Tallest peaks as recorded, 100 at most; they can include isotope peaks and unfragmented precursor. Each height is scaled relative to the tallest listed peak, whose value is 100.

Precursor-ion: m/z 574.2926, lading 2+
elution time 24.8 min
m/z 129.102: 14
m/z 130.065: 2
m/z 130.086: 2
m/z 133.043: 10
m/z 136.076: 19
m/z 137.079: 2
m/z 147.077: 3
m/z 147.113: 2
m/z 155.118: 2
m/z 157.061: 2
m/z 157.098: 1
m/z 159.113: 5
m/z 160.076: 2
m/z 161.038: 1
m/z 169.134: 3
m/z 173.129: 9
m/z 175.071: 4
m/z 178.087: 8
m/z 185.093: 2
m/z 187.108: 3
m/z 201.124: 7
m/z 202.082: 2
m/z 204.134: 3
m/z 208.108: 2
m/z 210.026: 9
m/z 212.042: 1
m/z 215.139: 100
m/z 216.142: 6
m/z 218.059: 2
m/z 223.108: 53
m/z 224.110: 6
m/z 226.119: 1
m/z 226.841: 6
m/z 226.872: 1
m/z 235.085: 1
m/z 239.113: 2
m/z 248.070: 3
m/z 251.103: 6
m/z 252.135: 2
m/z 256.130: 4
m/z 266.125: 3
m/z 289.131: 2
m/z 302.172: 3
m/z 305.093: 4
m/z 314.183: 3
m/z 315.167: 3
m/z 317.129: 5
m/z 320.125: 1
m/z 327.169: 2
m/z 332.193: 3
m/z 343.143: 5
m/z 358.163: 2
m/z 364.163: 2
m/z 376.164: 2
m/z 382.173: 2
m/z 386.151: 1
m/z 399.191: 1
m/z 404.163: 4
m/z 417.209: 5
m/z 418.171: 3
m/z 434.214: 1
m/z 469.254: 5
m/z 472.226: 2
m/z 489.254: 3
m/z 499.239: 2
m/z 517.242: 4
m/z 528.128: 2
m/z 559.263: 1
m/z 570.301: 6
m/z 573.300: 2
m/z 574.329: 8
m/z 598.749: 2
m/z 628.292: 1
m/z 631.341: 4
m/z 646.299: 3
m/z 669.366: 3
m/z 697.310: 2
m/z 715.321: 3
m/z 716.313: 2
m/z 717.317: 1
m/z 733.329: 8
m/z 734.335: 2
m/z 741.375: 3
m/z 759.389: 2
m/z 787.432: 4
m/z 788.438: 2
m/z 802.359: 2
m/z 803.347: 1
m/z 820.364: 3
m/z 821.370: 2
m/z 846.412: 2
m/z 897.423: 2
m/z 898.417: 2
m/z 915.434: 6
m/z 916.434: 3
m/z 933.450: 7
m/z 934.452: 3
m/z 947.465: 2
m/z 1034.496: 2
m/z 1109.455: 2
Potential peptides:
#1 LSC[Carbamidomethyl]GVKNSSPV, 99%
Chemical formula: C47H82N14O17S
Calculated monoisotopic mass: 1146.5703 Da
Mass error: +0.3 ppm
Explained intensity: 42%
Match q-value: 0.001
Observed mass: 1146.571 Da
Cleavage: one end was not made by the enzyme
Order taken from the database: K6-N7, P10-V11
Identified fragments: y2 (215.139); y3 (302.172); y6 (631.341); y8 (787.432); y9 (947.465); y10 (1034.496); b2 (201.124); b4 (418.171); b5 (517.242); b7 (759.389); b8 (846.412); b9 (933.450); b3-H2O (343.143); b5-H2O (499.239); b7-H2O (741.375); b9-H2O (915.434); a2 (173.129); SC[Carbamidomethyl]G internal (305.093); C[Carbamidomethyl]GV internal (317.129); SC[Carbamidomethyl]GV internal (404.163); KNSS internal (417.209); imm. C(cam) (133.043); y2 M+1 (216.142); y8 M+1 (788.438); b9-H2O M+1 (916.434); b9 M+1 (934.452)

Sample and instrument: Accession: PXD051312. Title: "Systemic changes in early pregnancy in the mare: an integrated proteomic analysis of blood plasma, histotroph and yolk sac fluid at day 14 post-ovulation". This sample is of Equus caballus origin. The sample: health: non-pregnant; time: day 14 post-ovulation. For digestion, trypsin was used. Fragmentation type: HCD.